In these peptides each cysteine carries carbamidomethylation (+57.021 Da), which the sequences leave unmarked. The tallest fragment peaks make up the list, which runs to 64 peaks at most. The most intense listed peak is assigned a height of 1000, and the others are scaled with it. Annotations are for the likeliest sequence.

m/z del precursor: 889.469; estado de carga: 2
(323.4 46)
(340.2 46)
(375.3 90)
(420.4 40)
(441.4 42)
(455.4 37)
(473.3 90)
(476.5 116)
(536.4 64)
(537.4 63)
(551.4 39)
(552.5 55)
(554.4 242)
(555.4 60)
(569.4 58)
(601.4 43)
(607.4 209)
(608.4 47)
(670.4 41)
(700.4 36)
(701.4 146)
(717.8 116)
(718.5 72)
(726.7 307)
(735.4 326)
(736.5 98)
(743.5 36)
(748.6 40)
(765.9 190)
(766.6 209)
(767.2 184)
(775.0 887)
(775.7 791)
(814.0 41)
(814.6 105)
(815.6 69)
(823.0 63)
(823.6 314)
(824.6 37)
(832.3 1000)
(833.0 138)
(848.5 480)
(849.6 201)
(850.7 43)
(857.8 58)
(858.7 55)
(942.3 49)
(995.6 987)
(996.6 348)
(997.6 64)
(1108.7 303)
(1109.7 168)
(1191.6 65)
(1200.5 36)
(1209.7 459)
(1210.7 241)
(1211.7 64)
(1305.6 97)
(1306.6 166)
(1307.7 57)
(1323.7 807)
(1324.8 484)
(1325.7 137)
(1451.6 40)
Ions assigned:
  375.3 y(3)
  455.4 b(4)
  476.5 y(4)
  551.4 b(5)-H2O
  607.4 y(5)
  608.4 y(5)+i
  670.4 b(6)
  718.5 y(6)-NH3
  726.7 y(12)(2+)
  735.4 y(6)
  736.5 y(6)+i
  765.9 y(13)-H2O(2+)
  775.0 y(13)(2+)
  823.0 y(14)-H2O(2+)
  832.3 y(14)(2+)
  848.5 y(7)
  849.6 y(7)+i
  995.6 y(8)
  996.6 y(8)+i
  1108.7 y(9)
  1109.7 y(9)+i
  1191.6 y(10)-H2O
  1209.7 y(10)
  1210.7 y(10)+i
  1306.6 y(11)-NH3
  1307.7 y(11)-NH3+i
  1323.7 y(11)
  1324.8 y(11)+i
Putative IDs: {"DNPKNTLFLQMTSLR": "75%", "DNPKNTLFLQMTSIR": "25%"}

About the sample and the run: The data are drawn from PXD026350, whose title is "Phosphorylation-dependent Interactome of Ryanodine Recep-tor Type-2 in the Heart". Sample species: Mus musculus. Experimental condition: material: heart ventricle lysate; treatment: IgG isotype control antibody. Digestion: trypsin. The instrument was LTQ Orbitrap Discovery, and the fragmentation method was CID. Fragment m/z values are accurate only to about 0.5.